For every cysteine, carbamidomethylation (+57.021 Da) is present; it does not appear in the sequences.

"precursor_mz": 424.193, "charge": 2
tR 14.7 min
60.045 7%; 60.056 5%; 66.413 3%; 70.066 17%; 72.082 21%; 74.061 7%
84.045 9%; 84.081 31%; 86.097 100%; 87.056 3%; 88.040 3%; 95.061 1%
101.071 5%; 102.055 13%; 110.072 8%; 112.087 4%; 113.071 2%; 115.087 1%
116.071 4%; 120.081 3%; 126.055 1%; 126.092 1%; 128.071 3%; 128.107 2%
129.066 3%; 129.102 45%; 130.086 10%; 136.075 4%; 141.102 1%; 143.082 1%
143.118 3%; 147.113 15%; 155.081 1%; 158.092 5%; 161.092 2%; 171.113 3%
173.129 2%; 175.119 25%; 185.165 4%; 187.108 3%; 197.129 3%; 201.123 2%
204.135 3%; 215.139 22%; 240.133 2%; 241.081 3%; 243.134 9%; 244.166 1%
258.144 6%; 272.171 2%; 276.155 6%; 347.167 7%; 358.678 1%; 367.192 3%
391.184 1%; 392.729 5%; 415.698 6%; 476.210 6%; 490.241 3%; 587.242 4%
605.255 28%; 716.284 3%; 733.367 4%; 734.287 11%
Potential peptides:
* LEEEGDR: 99%
Modified residues: none | Formula: C33H54N10O16 | Matched intensity: 45% | Cleavages seen: 4 of 6 | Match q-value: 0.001 | From protein: Cullin-4A (CUL4A, Q13619) | Location: 267-273 | Organism: Homo sapiens | Stretches of unproven order: L1-E2, G5-D6
Explained peaks:
84.045  imm E-H2O
86.097  imm L/I
88.040  imm D
102.055  imm E
112.087  imm R-NH3
158.092  y1-NH3
175.119  y1
215.139  a2
243.134  b2
347.167  y3
476.210  y4
587.242  y5-H2O
605.255  y5
716.284  y6-H2O

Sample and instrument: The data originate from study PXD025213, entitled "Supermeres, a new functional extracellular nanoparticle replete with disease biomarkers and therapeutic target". Sample organism: Homo sapiens. Proteins were digested with trypsin. Fragmentation by HCD; spectra measured on Q Exactive Plus.